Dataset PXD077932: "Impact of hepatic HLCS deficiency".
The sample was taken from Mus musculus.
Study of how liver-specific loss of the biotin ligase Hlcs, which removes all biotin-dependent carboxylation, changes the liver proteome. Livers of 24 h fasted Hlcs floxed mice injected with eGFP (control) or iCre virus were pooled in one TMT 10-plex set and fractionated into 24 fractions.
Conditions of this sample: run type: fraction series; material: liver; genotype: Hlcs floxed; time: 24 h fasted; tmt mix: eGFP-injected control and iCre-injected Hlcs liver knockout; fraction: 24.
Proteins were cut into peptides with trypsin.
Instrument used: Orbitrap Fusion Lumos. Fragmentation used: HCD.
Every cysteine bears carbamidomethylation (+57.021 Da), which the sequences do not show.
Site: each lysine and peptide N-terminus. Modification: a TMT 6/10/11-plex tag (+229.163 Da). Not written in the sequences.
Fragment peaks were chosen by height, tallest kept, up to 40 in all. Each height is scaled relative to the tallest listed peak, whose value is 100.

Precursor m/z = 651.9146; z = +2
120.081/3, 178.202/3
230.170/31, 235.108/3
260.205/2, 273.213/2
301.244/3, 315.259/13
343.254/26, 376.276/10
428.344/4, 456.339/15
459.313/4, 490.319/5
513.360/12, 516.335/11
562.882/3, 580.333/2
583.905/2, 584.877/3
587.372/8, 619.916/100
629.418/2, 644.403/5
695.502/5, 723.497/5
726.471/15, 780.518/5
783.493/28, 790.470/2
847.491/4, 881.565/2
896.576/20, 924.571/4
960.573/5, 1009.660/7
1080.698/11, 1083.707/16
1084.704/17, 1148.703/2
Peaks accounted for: 230.170 = intact tag, 315.259 = a1, 343.254 = b1, 376.276 = y1, 428.344 = a2, 456.339 = b2, 459.313 = y2-CH4SO, 513.360 = b3, 516.335 = y3-CH4SO, 580.333 = y3, 619.916 = p-CH4SO^2, 629.418 = y4-CH4SO, 695.502 = a5, 723.497 = b5, 726.471 = y5-CH4SO, 780.518 = b6, 783.493 = y6-CH4SO, 790.470 = y5, 847.491 = y6, 896.576 = y7-CH4SO, 960.573 = y7
Peptide: LLGPLGM(ox)K, probability 99%
Modifications: oxidation on M7; Elemental formula: C54[13C]8H109N11[15N]2O14S; Precursor error: -0.0 ppm; Matched intensity: 76%; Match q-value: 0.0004; Observed mass: 1301.815 Da